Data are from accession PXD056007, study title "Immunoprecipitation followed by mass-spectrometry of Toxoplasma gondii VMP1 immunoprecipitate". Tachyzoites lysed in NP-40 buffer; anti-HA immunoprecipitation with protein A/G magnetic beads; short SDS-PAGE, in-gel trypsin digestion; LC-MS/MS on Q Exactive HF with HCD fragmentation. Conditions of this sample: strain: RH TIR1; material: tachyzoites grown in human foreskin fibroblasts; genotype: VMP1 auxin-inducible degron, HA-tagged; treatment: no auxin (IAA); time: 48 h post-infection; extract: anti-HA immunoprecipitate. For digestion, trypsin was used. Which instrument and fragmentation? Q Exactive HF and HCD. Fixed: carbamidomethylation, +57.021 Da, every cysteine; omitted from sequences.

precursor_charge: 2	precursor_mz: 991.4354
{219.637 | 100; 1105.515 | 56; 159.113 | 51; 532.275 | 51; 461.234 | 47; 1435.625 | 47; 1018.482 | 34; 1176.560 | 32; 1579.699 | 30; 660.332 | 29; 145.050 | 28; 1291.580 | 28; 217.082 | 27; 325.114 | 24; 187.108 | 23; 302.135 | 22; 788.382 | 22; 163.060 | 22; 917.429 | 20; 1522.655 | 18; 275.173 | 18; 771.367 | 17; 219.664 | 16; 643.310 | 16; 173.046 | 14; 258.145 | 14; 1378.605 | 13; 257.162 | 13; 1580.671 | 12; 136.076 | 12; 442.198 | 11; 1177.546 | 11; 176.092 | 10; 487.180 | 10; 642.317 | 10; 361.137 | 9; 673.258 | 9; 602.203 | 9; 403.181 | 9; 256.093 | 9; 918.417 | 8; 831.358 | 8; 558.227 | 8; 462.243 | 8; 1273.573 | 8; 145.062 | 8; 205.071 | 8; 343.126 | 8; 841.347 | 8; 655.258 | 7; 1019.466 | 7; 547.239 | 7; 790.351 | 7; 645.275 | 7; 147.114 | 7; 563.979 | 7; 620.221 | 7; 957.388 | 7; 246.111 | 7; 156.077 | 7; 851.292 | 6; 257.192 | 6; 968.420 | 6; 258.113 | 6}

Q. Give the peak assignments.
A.
147.114 → y1 +K
275.173 → y2 +Q
461.234 → y4 +GE
532.275 → y5 +A
660.332 → y6 +Q
788.382 → y7 +Q
917.429 → y8 +E
1018.482 → y9 +T
1105.515 → y10 +S
1176.560 → y11 +A
1291.580 → y12 +D
1378.605 → y13 +S
1435.625 → y14 +G
1522.655 → y15 +S
1579.699 → y16 +G
790.351 → y16²⁺
187.108 → b2 +SV
302.135 → b3 +D
403.181 → b4 +T
547.239 → b6 +GS
257.162 → y2-H2O
258.145 → y2-NH3
642.317 → y6-H2O
643.310 → y6-NH3
771.367 → y7-NH3
1273.573 → y12-H2O
442.198 → b5-H2O
159.113 → a2
145.062 → GS internal
217.082 → DT internal
246.111 → TGS internal
361.137 → DTGS internal

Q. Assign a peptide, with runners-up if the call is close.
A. SVDTGSGSDASTEQQAGEQK (0.99)

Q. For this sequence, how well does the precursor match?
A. By calculation the m/z is 991.4327, which means an error of +2.7 ppm.